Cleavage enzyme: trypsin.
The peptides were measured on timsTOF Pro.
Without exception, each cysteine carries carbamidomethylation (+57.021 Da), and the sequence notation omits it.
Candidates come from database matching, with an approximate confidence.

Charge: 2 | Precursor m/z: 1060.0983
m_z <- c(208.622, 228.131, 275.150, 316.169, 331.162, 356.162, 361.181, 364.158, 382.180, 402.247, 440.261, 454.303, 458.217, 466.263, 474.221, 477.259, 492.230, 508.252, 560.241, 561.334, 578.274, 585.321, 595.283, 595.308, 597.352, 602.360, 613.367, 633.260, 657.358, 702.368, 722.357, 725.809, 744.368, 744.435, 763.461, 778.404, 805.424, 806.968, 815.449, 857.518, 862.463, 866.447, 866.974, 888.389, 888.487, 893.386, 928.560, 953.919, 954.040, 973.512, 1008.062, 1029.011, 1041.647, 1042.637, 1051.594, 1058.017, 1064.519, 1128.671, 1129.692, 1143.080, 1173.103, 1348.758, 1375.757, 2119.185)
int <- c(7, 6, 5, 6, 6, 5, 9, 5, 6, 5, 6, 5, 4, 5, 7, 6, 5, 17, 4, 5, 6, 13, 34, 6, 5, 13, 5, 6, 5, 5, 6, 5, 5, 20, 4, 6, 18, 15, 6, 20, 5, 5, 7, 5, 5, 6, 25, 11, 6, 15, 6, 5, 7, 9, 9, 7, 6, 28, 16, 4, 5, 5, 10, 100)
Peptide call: NVFFSPLSVSLALAALSVGAR
Confidence in the match: 99%
Alternatives: -
Modifications: none
Chemical formula: C98H159N25O27
Calculated mass: 2118.1837 Da
Precursor error: -0.8 ppm
Share of listed intensity explained: 52%
Cleavages seen: 11 of 20
Precursor neutral mass: 2118.182 Da
Identified fragments: {"b3": 361.181, "y4": 402.247, "b4": 508.252, "b5": 595.283, "y6": 602.360, "y8": 744.435, "b7": 805.424, "y9": 857.518, "y10": 928.560, "b9-18": 973.512, "y11": 1041.647, "p-17^2+": 1051.594, "y12": 1128.671, "b13": 1375.757, "p": 2119.185}